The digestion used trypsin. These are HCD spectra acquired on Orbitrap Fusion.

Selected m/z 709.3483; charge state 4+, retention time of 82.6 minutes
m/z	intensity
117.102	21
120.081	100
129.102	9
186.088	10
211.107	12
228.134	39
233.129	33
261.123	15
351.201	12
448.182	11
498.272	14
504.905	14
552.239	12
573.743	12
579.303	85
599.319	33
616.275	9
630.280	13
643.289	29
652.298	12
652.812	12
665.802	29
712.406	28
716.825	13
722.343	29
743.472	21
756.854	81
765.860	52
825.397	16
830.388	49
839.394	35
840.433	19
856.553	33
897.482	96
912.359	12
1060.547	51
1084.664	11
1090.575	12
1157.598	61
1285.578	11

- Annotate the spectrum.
  351.201 [y3]; 498.272 [y4]; 599.319 [y5]; 712.406 [y6]; 897.482 [y8]; 1060.547 [y9]; 1157.598 [y10]; 579.303 [y10(2+)]; 228.134 [b2]; 912.359 [b9]; 573.743 [b11(2+)]; 630.280 [b12(2+)]; 665.802 [b13(2+)]; 722.343 [b14(2+)]; 765.860 [b15(2+)]; 839.394 [b16(2+)]; 129.102 [y1-18]; 211.107 [b2-17]; 756.854 [b15-18(2+)]; 830.388 [b16-18(2+)]; 186.088 [QG internal]; 233.129 [PY-28 internal]; 261.123 [PY internal]; 120.081 [imm F]

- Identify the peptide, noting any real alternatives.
  VQGGC[+57.0215]DSAHPHLALSFPYGQLTFGFK
Assignment confidence: 0.99

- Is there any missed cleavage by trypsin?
  There are none.

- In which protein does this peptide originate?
  Cd68 molecule (Cd68, F7F2B3), residues 170 to 195.

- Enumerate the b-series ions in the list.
  b2, b9, b11, b12, b13, b14, b15 and b16.